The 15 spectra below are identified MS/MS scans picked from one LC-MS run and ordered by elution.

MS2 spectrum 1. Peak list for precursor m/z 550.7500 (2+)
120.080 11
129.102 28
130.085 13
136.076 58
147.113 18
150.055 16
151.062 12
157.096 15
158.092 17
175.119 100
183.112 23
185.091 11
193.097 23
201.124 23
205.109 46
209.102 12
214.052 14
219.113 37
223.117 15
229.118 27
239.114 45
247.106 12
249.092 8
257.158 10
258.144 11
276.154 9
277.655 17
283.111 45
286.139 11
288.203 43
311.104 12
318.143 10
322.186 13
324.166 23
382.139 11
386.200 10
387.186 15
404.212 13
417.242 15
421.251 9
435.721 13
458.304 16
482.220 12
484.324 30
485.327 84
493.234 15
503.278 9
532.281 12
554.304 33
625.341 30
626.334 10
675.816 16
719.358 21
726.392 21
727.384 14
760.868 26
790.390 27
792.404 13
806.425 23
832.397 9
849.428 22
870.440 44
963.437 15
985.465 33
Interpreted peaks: 129.102: y1-H2O, 130.085: y1-NH3, 136.076: Imm-Y, 147.113: y1, 247.106: b2-CH4SO, 258.144: y2-H2O, 276.154: y2, 283.111: a2, 311.104: b2, 318.143: b3-CH4SO, 382.139: b3, 386.200: y3-H2O, 387.186: y3-NH3, 404.212: y3, 503.278: y4, 719.358: y6, 790.390: y7
Best hit: M(ox)YASEVQEK
Reliability: 99%
Calculated mass: 1099.4856 Da
Explained intensity: 23%
Source protein: asparagine--tRNA ligase (PTSG_08758, F2UKL7)
Measured neutral mass: 1099.485 Da
Stretches of unproven order: M1-Y2, S4-E5

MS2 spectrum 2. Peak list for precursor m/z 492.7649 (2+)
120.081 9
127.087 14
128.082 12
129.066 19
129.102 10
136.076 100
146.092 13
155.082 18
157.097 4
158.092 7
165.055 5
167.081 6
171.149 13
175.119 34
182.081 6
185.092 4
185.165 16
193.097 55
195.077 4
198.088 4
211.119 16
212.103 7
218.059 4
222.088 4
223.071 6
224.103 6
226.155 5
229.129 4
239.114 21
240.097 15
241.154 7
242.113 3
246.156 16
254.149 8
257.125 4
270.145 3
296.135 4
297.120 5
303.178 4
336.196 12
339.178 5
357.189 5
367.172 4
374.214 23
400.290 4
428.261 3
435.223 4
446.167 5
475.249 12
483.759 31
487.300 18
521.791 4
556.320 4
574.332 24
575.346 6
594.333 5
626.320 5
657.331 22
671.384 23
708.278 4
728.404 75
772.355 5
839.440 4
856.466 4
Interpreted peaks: 127.087: internal-GP-CO, 155.082: internal-GP, 157.097: internal-PS-CO, 158.092: y1-NH3, 167.081: internal-PS-H2O, 175.119: y1, 185.092: internal-PS, 224.103: internal-GPS-H2O, 229.129: a2, 239.114: b2-H2O, 240.097: b2-NH3, 242.113: internal-GPS, 246.156: y2, 257.125: b2, 296.135: b3-H2O, 297.120: b3-NH3, 336.196: y6^2+, 357.189: y3-NH3, 374.214: y3, 483.759: precursor-H2O^2+, 487.300: y4, 556.320: y5-H2O, 574.332: y5, 671.384: y6, 728.404: y7, 839.440: y8-NH3, 856.466: y8
Best hit: QQGPSLQAR
Reliability: 99%
Calculated mass: 983.5148 Da
Explained intensity: 48%
Source protein: Uncharacterized protein (PTSG_11553, F2TVP2)
Measured neutral mass: 983.515 Da
Stretches of unproven order: none

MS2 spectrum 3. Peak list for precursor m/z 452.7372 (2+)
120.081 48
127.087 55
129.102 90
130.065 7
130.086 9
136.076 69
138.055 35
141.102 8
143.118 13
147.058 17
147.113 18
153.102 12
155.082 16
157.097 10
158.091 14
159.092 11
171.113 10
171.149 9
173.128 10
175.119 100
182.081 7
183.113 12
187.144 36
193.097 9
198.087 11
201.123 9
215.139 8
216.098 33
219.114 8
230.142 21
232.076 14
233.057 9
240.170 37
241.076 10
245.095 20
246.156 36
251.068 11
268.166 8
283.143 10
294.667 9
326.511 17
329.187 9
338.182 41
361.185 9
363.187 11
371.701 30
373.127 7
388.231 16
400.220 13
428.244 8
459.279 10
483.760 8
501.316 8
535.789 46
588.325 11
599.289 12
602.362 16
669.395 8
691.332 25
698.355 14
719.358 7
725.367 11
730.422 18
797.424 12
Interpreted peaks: 147.058: a2, 158.091: y1-NH3, 175.119: y1, 232.076: b3, 388.231: y3, 501.316: y4, 602.362: y5, 730.422: y7
Best hit: ACGATIVNR
Reliability: 90%
Source protein: T-complex protein 1 subunit gamma (PTSG_06459, F2UFV4)
Measured neutral mass: 903.460 Da

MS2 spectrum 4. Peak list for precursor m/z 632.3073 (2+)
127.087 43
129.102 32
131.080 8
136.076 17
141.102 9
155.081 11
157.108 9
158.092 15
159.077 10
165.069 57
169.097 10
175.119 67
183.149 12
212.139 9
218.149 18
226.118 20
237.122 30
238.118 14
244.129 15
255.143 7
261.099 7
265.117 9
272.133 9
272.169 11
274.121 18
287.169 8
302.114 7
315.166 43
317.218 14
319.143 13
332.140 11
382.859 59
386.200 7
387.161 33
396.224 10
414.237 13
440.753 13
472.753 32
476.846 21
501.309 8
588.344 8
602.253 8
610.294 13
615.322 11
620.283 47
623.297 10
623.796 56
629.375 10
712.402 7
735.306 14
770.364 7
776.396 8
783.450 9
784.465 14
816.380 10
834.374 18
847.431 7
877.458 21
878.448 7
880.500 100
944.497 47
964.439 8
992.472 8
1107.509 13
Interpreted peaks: 157.108: y1-H2O, 158.092: y1-NH3, 175.119: y1, 261.099: y2-NH3, 272.133: b2, 274.121: internal-VAC, 332.140: y3-NH3, 387.161: b3, 602.253: b5, 623.297: precursor-H2O^2+, 623.796: precursor-NH3^2+, 816.380: b7, 877.458: y8, 992.472: y9, 1107.509: y10
Best hit: RDDNTITVACR
Reliability: 90%
Source protein: Saccharopine dehydrogenase (PTSG_10379, F2UR51)
Measured neutral mass: 1262.600 Da

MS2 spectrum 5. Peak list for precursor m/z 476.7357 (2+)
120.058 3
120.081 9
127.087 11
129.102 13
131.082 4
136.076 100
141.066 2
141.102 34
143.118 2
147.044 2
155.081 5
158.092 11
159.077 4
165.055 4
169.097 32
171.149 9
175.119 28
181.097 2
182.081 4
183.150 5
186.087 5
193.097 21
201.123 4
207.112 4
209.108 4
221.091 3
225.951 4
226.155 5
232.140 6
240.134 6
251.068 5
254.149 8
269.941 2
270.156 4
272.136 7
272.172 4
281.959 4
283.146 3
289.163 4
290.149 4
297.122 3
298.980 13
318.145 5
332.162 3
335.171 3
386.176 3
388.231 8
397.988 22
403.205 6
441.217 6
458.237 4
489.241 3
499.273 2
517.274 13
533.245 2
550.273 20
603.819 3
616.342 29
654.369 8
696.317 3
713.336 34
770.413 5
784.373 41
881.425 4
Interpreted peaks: 120.081: Imm-F, 136.076: Imm-Y, 141.102: a2, 158.092: y1-NH3, 169.097: b2, 175.119: y1, 240.134: b3, 272.136: y2-NH3, 289.163: y2, 332.162: internal-PAY, 386.176: y3-NH3, 441.217: y7^2+, 533.245: y4-NH3, 696.317: y5-NH3, 713.336: y5, 784.373: y6, 881.425: y7
Best hit: APAYFNNR
Reliability: 99%
Calculated mass: 951.4563 Da
Explained intensity: 51%
Source protein: Small ribosomal subunit protein eS1 (PTSG_09619, F2ULI5)
Measured neutral mass: 951.457 Da
Stretches of unproven order: Y4-N6

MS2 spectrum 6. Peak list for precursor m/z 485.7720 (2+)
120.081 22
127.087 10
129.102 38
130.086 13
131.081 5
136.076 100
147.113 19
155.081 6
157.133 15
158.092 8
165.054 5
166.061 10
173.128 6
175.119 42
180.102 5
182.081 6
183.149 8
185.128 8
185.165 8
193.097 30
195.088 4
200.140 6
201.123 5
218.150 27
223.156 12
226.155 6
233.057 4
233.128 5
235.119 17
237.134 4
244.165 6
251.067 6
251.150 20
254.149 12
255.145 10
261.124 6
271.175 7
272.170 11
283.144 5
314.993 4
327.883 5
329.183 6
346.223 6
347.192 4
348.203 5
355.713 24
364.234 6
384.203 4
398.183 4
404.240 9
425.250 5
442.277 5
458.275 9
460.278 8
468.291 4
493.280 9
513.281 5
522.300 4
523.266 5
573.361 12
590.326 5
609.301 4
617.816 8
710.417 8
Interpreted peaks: 129.102: y1-H2O, 130.086: y1-NH3, 136.076: Imm-Y, 147.113: y1, 200.140: y2-H2O, 201.123: y2-NH3, 218.150: y2, 233.128: a2, 261.124: b2, 329.183: y3-H2O, 347.192: y3, 348.203: internal-PHL, 355.713: y6^2+, 364.234: internal-HLI, 398.183: b3, 404.240: y7^2+, 460.278: y4, 493.280: internal-HLIE, 573.361: y5, 590.326: internal-PHLIE, 710.417: y6
Best hit: YPHLIEAK
Reliability: 99%
Calculated mass: 969.5284 Da
Explained intensity: 45%
Source protein: 5'-3' exoribonuclease 1 (PTSG_06722, F2UEL5)
Measured neutral mass: 969.529 Da
Stretches of unproven order: none

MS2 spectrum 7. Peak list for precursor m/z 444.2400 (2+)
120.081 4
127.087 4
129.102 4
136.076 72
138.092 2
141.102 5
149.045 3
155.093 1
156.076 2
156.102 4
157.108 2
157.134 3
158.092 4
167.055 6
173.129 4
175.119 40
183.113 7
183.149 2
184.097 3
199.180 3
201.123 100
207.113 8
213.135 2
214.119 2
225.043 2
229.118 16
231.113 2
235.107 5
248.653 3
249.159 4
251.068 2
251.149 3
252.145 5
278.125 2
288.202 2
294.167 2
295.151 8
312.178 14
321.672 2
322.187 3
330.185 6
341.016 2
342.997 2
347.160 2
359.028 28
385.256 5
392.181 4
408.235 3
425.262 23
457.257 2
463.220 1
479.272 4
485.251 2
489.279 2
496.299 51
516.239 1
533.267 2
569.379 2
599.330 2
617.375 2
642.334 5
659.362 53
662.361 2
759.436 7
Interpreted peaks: 136.076: Imm-Y, 157.108: y1-H2O, 158.092: y1-NH3, 175.119: y1, 201.123: a2, 207.113: internal-YA-CO, 229.118: b2, 235.107: internal-YA, 248.653: y4^2+, 251.149: internal-LH, 294.167: y2-H2O, 295.151: y2-NH3, 312.178: y2, 321.672: y5-NH3^2+, 322.187: internal-ALH, 330.185: y5^2+, 392.181: b3, 408.235: y3-NH3, 425.262: y3, 463.220: b4, 479.272: y4-NH3, 485.251: internal-YALH, 496.299: y4, 642.334: y5-NH3, 659.362: y5
Best hit: DLYALHR
Reliability: 99%
Calculated mass: 886.4661 Da
Explained intensity: 76%
Source protein: UDP-N-acetylglucosamine diphosphorylase (PTSG_03338, F2U4W1)
Measured neutral mass: 886.465 Da
Stretches of unproven order: D1-L2

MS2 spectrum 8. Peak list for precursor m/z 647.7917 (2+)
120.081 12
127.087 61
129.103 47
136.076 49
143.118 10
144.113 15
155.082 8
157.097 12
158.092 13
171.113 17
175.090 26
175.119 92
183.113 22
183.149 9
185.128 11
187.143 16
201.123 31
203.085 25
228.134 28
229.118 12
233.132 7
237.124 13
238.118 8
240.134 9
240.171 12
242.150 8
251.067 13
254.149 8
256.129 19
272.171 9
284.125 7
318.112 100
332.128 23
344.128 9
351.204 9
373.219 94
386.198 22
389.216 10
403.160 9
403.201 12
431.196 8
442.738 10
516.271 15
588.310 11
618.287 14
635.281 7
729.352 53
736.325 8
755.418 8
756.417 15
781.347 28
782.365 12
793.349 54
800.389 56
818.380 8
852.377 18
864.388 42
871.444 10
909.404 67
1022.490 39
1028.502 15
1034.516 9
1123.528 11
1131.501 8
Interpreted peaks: 158.092: y1-NH3, 175.090: a2, 175.119: y1, 203.085: b2, 242.150: internal-LAG, 318.112: b3, 332.128: internal-CDL, 373.219: y3, 403.201: a4, 431.196: b4, 635.281: y5, 729.352: y7-CH4SO, 736.325: y6, 793.349: y7, 800.389: y8-CH4SO, 864.388: y8, 1028.502: y10-CH4SO
Best hit: VCDLAGTM[+15.9949]DPTR
Reliability: 90%
Source protein: Ubiquitin-like modifier-activating enzyme ATG7 (PTSG_03857, F2U5K9)
Measured neutral mass: 1293.569 Da

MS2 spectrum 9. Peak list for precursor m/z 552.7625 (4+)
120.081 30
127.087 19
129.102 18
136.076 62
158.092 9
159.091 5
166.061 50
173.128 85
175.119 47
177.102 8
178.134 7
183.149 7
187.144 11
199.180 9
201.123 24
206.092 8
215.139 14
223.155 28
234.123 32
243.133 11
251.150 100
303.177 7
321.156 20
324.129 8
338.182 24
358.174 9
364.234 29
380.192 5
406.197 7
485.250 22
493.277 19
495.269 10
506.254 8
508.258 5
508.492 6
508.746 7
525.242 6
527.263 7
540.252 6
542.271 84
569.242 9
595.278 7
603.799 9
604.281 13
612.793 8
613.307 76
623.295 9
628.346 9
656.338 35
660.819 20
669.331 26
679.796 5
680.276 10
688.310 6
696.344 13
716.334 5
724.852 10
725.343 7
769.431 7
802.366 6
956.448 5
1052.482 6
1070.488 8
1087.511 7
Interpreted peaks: 120.081: Imm-F, 136.076: Imm-Y, 158.092: y1-NH3, 175.119: y1, 215.139: internal-IE-CO, 223.155: a2, 243.133: internal-IE, 251.150: b2, 321.156: y2-NH3, 324.129: internal-GEH, 338.182: y2, 364.234: b3, 380.192: internal-HIE, 406.197: internal-IEY, 485.250: y3, 493.277: b4, 525.242: y4-NH3, 542.271: y4, 603.799: b10^2+, 613.307: y5, 628.346: a5, 656.338: b5, 660.819: b11^2+, 696.344: y6-CH4SO, 716.334: b12-NH3^2+, 724.852: b12^2+, 769.431: b6
Best hit: IHIEYLGEHNNQM(ox)AGFYR
Reliability: 99%
Calculated mass: 2207.0218 Da
Explained intensity: 59%
Source protein: Aminopeptidase (PTSG_02947, F2U3T3)
Measured neutral mass: 2207.021 Da
Stretches of unproven order: I1-H2, G7-N10

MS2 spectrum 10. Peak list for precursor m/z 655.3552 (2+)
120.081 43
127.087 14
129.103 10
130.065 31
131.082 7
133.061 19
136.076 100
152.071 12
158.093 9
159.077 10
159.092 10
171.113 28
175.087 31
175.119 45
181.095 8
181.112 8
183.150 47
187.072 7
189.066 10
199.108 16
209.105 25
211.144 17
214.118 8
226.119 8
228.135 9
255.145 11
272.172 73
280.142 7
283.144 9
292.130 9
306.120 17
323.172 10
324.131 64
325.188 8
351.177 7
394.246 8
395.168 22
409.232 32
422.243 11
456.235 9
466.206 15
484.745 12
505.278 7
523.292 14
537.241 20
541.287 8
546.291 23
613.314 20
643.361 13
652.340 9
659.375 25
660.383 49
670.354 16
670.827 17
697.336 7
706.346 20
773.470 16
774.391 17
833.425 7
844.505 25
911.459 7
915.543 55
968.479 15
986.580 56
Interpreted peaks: 120.081: Imm-F, 158.093: y1-NH3, 159.077: a2, 175.119: y1, 187.072: b2, 214.118: internal-AAA, 280.142: internal-AHA, 306.120: b3-H2O, 324.131: b3, 351.177: internal-AHAA, 395.168: b4, 466.206: b5, 537.241: b6, 643.361: y5-NH3, 660.383: y5, 773.470: y6, 844.505: y7, 915.543: y8, 986.580: y9
Best hit: DAHAAAIPFLQR
Reliability: 99%
Calculated mass: 1308.6939 Da
Explained intensity: 37%
Source protein: Uncharacterized protein (PTSG_10590, F2URT2)
Measured neutral mass: 1308.696 Da
Stretches of unproven order: D1-A2, P8-Q11

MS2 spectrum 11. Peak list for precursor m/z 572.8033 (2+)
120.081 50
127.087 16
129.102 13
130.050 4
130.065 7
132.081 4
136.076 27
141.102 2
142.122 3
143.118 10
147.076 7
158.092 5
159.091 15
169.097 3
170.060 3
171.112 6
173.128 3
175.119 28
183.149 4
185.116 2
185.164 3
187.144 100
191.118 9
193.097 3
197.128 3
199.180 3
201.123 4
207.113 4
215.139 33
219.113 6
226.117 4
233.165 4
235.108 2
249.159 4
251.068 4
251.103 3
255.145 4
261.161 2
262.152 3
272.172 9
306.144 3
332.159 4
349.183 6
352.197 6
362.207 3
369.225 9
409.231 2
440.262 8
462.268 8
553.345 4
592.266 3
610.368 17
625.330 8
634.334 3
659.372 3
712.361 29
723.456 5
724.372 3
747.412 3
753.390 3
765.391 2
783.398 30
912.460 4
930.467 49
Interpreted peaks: 120.081: Imm-F, 136.076: Imm-Y, 158.092: y1-NH3, 173.128: internal-LS-CO, 175.119: y1, 187.144: a2, 191.118: internal-FA-CO, 197.128: b2-H2O, 201.123: internal-LS, 215.139: b2, 219.113: internal-FA, 233.165: internal-LF-CO, 251.103: internal-SY, 261.161: internal-LF, 262.152: y2, 306.144: internal-FAS, 332.159: y3-NH3, 349.183: y3, 362.207: b3, 462.268: y4, 625.330: y5, 712.361: y6, 765.391: y7-H2O, 783.398: y7, 912.460: y8-H2O, 930.467: y8
Best hit: TLFASYLSSR
Reliability: 99%
Calculated mass: 1143.5924 Da
Explained intensity: 67%
Source protein: NAD+ dependent glutamate dehydrogenase (PTSG_03508, F2U5T7)
Measured neutral mass: 1143.592 Da
Stretches of unproven order: T1-L2

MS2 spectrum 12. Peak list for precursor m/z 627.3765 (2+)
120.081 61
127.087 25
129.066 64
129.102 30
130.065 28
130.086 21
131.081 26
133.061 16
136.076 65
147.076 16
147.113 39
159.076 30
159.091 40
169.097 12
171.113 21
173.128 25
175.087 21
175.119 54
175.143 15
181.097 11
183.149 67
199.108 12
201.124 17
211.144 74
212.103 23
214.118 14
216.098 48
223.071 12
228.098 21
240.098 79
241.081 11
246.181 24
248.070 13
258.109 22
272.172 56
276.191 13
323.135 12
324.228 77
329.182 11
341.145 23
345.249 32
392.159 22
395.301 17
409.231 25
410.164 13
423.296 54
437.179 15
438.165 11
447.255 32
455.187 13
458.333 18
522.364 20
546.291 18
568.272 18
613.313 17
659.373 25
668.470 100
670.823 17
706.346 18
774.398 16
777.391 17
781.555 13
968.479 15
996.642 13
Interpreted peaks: 129.102: y1-H2O, 130.086: y1-NH3, 147.113: y1, 240.098: b2-H2O, 241.081: b2-NH3, 246.181: y2, 258.109: b2, 324.228: internal-IPL, 329.182: internal-TNI, 341.145: b3-H2O, 345.249: y3, 423.296: internal-PLIV, 455.187: b4-H2O, 458.333: y4, 522.364: internal-PLIVV, 568.272: b5-H2O, 668.470: y6, 781.555: y7, 996.642: y9
Best hit: EQTNIPLIVVK
Reliability: 99%
Calculated mass: 1252.7391 Da
Explained intensity: 34%
Source protein: arginine--tRNA ligase (PTSG_11176, F2USN0)
Measured neutral mass: 1252.738 Da
Stretches of unproven order: E1-Q2, T3-N4, P6-L7

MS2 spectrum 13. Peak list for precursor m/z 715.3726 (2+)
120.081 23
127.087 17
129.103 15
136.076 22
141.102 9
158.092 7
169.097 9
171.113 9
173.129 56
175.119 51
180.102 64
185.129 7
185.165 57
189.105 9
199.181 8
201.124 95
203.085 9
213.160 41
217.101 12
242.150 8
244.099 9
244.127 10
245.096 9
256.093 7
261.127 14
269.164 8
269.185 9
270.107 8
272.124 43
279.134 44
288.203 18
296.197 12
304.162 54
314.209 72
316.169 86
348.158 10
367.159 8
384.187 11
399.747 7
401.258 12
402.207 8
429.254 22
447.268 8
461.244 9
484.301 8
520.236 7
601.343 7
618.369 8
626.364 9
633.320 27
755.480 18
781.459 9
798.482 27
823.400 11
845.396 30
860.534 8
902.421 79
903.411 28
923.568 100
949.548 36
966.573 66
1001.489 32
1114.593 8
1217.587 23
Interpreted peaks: 158.092: y1-NH3, 175.119: y1, 185.165: a2, 213.160: b2, 270.107: internal-GPD, 304.162: y2, 316.169: b3, 401.258: a4, 429.254: b4, 520.236: y4, 633.320: y5, 845.396: y7, 902.421: y8, 1001.489: y9, 1217.587: y11
Best hit: LVCLVGPDITDER
Reliability: 90%
Source protein: glycogenin glucosyltransferase (PTSG_12102, F2U7B4)
Measured neutral mass: 1428.731 Da

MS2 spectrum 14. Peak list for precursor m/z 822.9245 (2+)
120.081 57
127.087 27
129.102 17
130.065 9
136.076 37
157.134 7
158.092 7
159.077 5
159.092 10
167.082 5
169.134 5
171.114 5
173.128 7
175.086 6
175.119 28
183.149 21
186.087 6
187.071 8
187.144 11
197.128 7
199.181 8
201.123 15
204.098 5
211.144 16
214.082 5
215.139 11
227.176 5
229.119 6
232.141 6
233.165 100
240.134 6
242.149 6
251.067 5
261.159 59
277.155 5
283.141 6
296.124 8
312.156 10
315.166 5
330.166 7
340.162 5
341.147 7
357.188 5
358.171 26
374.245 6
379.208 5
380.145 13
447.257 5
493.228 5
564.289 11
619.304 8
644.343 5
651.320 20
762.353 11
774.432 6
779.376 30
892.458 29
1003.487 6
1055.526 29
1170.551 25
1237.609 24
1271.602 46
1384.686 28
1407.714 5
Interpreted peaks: 120.081: Imm-F, 136.076: Imm-Y, 158.092: y1-NH3, 175.119: y1, 186.087: internal-GQ, 187.144: internal-IT-CO, 197.128: internal-IT-H2O, 199.181: internal-II-CO, 215.139: internal-IT, 227.176: internal-II, 232.141: y2, 233.165: a2, 242.149: internal-IQ, 261.159: b2, 277.155: internal-YI, 312.156: internal-ITD-H2O, 330.166: internal-ITD, 374.245: b3, 379.208: y3, 380.145: internal-TDY, 493.228: internal-ITDY, 564.289: y5, 651.320: y6, 762.353: y7-NH3, 779.376: y7, 892.458: y8, 1055.526: y9, 1170.551: y10, 1271.602: y11, 1384.686: y12
Best hit: FIITDYIQSGQFGR
Reliability: 99%
Calculated mass: 1643.8308 Da
Explained intensity: 67%
Source protein: Serine/threonine protein kinase (PTSG_07039, F2UDV6)
Measured neutral mass: 1643.834 Da
Stretches of unproven order: F1-I2, G10-Q11

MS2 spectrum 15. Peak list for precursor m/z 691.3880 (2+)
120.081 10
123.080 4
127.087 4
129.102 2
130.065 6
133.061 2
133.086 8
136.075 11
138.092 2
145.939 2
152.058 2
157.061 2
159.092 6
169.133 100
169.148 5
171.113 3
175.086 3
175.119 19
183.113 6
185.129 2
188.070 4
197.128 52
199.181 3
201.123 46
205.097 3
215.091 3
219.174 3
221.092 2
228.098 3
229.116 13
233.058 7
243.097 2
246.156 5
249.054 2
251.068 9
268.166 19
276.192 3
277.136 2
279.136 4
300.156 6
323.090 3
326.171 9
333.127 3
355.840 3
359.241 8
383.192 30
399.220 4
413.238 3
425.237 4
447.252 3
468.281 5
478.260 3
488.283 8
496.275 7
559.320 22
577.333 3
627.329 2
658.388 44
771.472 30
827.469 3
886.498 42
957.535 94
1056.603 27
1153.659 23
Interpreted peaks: 169.133: internal-PV-CO, 171.113: internal-VA, 175.119: y1, 185.129: internal-IA, 197.128: internal-PV, 201.123: a2, 229.116: b2, 246.156: y2, 268.166: internal-PVA, 300.156: internal-ADI, 326.171: b3, 359.241: y3, 383.192: internal-PVAD, 413.238: internal-IVAE, 425.237: b4, 468.281: a5, 488.283: y4, 496.275: b5, 559.320: y5, 577.333: y11^2+, 658.388: y6, 771.472: y7, 886.498: y8, 957.535: y9, 1056.603: y10, 1153.659: y11
Best hit: DLPVADIVAEIAR
Reliability: 99%
Calculated mass: 1380.7613 Da
Explained intensity: 80%
Source protein: ubiquitinyl hydrolase 1 (PTSG_03791, F2U5E4)
Measured neutral mass: 1380.761 Da
Stretches of unproven order: D1-L2

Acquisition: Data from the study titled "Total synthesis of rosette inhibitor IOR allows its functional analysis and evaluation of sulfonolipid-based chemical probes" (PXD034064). The proteins underwent trypsin digestion.